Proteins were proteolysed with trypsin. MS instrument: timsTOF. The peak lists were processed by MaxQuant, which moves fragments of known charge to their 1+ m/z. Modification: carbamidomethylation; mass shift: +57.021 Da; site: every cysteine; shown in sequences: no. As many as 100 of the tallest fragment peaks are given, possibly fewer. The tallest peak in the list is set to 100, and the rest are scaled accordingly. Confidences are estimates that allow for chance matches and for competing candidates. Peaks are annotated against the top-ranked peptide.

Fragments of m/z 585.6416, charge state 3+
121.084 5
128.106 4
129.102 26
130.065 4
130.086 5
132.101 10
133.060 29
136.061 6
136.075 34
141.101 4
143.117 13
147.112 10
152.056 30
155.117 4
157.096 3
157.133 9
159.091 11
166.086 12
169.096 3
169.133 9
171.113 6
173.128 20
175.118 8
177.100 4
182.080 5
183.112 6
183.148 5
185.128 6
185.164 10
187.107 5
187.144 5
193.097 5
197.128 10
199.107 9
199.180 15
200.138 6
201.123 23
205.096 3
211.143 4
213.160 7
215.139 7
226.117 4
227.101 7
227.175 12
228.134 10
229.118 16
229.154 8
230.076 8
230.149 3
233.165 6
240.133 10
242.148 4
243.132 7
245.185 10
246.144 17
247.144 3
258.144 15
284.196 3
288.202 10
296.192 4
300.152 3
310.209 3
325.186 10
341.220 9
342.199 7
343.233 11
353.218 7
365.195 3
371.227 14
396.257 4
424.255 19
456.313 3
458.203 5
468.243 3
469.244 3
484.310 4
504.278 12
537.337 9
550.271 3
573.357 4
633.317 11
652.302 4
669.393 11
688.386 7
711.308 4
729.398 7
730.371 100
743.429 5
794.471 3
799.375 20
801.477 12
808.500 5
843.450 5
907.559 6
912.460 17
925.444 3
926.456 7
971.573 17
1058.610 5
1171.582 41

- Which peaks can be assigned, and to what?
  y1 at 175.118, b2-H2O at 226.117, b2-NH3 at 227.101, y2 at 288.202, y4 at 504.278, y5 at 633.317, b6 at 652.302, y6 at 730.371, b7 at 799.375, y7 at 843.450, b8 at 912.460

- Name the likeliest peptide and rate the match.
  DKGFFGFLLPESQ[+0.9840]IR (confidence 0.98)

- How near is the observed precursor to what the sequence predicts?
  The error is -0.5 ppm relative to the theoretical m/z of 585.6419.

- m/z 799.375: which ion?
  That peak, m/z 799.375, is b7: the first 7 residues (DKGFFGF), charge 1+.